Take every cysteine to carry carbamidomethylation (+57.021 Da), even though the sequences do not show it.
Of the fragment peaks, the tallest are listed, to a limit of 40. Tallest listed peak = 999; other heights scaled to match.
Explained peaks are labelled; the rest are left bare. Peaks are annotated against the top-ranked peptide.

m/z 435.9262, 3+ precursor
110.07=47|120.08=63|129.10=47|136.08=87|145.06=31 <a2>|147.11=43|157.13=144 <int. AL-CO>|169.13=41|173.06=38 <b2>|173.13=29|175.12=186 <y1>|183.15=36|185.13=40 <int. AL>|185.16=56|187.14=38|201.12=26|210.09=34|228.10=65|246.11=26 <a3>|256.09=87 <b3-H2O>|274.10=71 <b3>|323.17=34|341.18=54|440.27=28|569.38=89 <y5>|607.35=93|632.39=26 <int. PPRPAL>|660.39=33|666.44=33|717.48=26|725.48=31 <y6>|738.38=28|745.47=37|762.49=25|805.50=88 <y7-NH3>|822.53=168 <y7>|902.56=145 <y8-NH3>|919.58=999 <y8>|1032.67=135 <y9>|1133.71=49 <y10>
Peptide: DGTLPPRPALLR [99%]
Formula: C58H100N18O16
Error: +0.2 ppm
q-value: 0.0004
Protein: COP9 signalosome complex subunit 6 (LOC118262675, A0A2H1WXD9)

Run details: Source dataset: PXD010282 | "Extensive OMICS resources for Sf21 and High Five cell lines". The study covers Spodoptera frugiperda and Trichoplusia ni. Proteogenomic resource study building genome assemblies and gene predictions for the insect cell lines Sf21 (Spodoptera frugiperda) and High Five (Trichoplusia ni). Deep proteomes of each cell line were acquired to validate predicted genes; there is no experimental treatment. Sample conditions: strain: Sf21; material: cells; extract: tryptic peptides, high pH reversed-phase prefractionated; method: MaxQuant Andromeda peak list, HCD FTMS. Proteins were cut into peptides with trypsin. Where isotope peaks gave a fragment's charge, it was converted to its singly charged m/z.